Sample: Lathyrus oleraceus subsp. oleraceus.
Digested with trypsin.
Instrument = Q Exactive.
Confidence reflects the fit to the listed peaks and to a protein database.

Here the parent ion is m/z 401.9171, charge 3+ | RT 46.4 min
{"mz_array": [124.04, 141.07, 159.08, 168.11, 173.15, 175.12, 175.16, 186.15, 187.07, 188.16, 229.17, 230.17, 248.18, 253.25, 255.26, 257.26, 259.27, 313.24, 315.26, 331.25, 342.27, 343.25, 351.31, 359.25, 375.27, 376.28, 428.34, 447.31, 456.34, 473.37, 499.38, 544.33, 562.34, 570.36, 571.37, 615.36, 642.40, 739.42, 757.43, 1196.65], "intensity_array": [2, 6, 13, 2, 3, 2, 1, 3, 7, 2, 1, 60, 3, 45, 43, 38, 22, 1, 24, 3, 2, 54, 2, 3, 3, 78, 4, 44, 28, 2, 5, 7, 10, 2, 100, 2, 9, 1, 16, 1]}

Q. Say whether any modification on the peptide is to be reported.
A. Yes. Mods: a TMT 6/10/11-plex tag on the N-terminus and a TMT 6/10/11-plex tag on K7.

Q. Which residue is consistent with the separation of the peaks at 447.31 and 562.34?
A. The gap is 115.03, which matches aspartate (D), residue mass 115.03.

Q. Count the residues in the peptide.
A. Residue count: 7.

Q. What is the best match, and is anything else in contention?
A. [TMT6plex]-LLDADAK[TMT6plex] (98%)

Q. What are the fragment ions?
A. 376.28 y1; 447.31 y2; 562.34 y3; 343.25 b1; 456.34 b2; 571.37 b3; 642.40 b4; 757.43 b5; 359.25 y1-NH3; 544.33 y3-H2O; 615.36 y4-H2O; 739.42 b5-H2O; 315.26 a1; 428.34 a2; 159.08 internal DA-CO; 187.07 internal DA; 230.17 cleaved tag

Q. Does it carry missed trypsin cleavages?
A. No missed sites.